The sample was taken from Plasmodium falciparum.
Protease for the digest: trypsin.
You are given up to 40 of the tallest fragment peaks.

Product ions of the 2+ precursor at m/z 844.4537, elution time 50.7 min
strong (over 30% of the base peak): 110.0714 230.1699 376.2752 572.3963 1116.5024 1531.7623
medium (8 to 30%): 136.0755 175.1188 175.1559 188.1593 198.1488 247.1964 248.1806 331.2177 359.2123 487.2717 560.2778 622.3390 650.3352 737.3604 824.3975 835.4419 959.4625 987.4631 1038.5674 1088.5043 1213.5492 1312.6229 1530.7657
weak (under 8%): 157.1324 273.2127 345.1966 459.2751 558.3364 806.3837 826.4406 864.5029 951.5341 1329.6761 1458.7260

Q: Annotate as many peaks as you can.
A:
| m/z | ion |
|---|---|
| 376.28 | y1+ +K(tmt) |
| 572.40 | y3+ +PV |
| 864.50 | y5+ +YE |
| 951.53 | y6+ +S |
| 1038.57 | y7+ +S |
| 1329.68 | y9+ +QY |
| 359.21 | b1+ +(tmt)-E |
| 487.27 | b2+ +Q |
| 650.34 | b3+ +Y |
| 737.36 | b4+ +S |
| 824.40 | b5+ +S |
| 987.46 | b6+ +Y |
| 1116.50 | b7+ +E |
| 1213.55 | b8+ +P |
| 1312.62 | b9+ +V |
| 806.38 | b5-H2O+ |
| 331.22 | a1+ |
| 459.28 | a2+ |
| 622.34 | a3+ |
| 959.46 | a6+ |
| 1088.50 | a7+ |
| 835.44 | p-H2O++ |
| 136.08 | imm Y |
| 230.17 | tag ion |

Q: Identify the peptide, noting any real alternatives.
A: (tmt)-EQYSSYEPVK(tmt) (prob. 99%)

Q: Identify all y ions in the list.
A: y1, y3, y5, y6, y7 and y9.